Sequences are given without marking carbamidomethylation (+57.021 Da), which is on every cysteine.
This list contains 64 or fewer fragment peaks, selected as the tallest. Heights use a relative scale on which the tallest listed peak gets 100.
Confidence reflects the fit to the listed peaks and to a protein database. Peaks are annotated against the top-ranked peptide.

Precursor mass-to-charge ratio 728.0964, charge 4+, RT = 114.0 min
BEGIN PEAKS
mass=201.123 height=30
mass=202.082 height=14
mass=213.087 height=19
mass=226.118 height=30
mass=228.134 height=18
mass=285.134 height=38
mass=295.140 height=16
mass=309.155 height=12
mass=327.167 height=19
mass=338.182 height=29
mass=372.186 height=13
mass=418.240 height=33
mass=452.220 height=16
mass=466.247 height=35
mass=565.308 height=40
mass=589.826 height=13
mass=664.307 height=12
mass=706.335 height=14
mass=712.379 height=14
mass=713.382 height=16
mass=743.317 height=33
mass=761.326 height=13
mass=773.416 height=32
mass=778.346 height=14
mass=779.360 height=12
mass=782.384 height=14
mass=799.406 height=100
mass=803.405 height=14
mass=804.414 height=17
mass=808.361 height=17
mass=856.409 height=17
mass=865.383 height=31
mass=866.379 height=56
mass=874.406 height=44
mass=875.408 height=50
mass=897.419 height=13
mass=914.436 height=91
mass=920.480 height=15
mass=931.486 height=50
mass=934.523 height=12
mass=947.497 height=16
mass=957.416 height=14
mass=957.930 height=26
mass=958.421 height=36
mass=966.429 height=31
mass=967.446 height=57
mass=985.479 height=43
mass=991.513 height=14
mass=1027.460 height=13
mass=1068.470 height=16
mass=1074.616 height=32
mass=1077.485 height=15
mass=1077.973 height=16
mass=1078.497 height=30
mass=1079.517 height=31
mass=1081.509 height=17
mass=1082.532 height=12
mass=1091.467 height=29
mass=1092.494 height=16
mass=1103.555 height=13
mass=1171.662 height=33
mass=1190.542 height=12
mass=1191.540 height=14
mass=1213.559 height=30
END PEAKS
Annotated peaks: y2 (338.182); y3 (452.220); y4 (565.308); y5 (712.379); y6 (799.406); y7 (914.436); y8 (985.479); y14++ (865.383); y18++ (1077.485); b4 (372.186); y6-NH3 (782.384); y7-NH3 (897.419); y8-H2O (967.446); y13-H2O++ (778.346); y18-H2O++ (1068.470)
What it could be:
1. LGNSIGTLTAHDRDEENTAN[+0.9840]SFLNYR 90%
Modified residues: deamidation on N20; Backbone bonds with an ion: 10 of 25; From protein: Cadherin-17 (CDH17, Q12864); Location: 355-380; Observed mass: 2908.356 Da; Order not fixed by the main ion series: L1-S4, I5-L8, T9-D12, R13-T18, Y25-R26

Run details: organism=Homo sapiens. The sample: material: colon mucosa biopsy (sigmoid); clinical group: ulcerative colitis (non-inflamed tissue); method: nanoLC C18, Q Exactive Plus, positive DDA, label-free. Enzyme: trypsin. The method of fragmentation was HCD.